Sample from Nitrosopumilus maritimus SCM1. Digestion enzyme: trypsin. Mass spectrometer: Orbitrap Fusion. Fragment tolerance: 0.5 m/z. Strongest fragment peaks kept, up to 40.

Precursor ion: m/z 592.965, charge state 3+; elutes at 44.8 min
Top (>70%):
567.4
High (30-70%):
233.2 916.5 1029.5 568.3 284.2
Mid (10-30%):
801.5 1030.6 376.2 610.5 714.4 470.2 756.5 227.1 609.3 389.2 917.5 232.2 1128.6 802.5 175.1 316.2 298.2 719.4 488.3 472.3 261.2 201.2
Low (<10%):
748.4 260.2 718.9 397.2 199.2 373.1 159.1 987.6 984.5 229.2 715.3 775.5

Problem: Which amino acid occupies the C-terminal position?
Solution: Arginine, written R.

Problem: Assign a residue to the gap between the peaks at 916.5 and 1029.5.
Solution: Delta = 113.0; match: leucine or isoleucine (L/I) (residue mass 113.1).

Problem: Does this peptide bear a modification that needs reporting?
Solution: Yes (carbamidomethylation on C5).

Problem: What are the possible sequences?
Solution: LFDLC[+57.0215]VLDSFPSAHR (prob. 99%)

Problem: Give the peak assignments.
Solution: 175.1 -> y1; 233.2 -> a2; 261.2 -> b2; 284.2 -> y5++; 376.2 -> b3; 470.2 -> y4; 567.4 -> y5; 568.3 -> y5 M+1; 714.4 -> y6; 715.3 -> y6 M+1; 748.4 -> b6; 801.5 -> y7; 802.5 -> y7 M+1; 916.5 -> y8; 917.5 -> y8 M+1; 1029.5 -> y9; 1030.6 -> y9 M+1; 1128.6 -> y10

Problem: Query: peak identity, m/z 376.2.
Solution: Assignment for m/z 376.2: b3, i.e. the first 3 residues (LFD), charge 1+.

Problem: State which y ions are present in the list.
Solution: y1, y4, y5, y6, y7, y8, y9 and y10.

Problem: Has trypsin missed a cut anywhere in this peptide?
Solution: No, none.